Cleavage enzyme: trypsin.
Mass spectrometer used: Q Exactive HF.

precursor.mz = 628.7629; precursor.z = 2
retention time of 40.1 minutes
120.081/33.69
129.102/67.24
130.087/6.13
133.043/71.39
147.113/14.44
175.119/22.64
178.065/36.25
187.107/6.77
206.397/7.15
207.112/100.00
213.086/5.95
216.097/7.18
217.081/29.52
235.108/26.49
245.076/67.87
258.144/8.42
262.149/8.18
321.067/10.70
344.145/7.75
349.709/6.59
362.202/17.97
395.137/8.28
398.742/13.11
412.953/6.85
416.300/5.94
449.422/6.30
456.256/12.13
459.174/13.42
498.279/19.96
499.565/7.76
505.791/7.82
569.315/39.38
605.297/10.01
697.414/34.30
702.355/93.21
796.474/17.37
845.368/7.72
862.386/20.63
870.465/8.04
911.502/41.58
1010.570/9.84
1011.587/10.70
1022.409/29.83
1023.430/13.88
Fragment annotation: 120.08: immonium F, 129.10: y1-H2O, 130.09: y1-NH3, 133.04: immonium C(cam), 147.11: y1, 207.11: a2, 235.11: b2, 258.14: y2-NH3, 362.20: y3, 395.14: b3, 605.30: y5, 702.36: y6, 845.37: y7-NH3, 862.39: y7, 1022.41: y8
Peptide: SFC[+57.0215]C[+57.0215]PGWSQK, probability 99%
Mods: carbamidomethylation on C3 and carbamidomethylation on C4
Molecular formula: C54H77N15O16S2
Error: -0.1 ppm
Backbone bonds with an ion: 6 of 9
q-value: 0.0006
Residues the ladder does not order: S1-F2, G6-W7, S8-Q9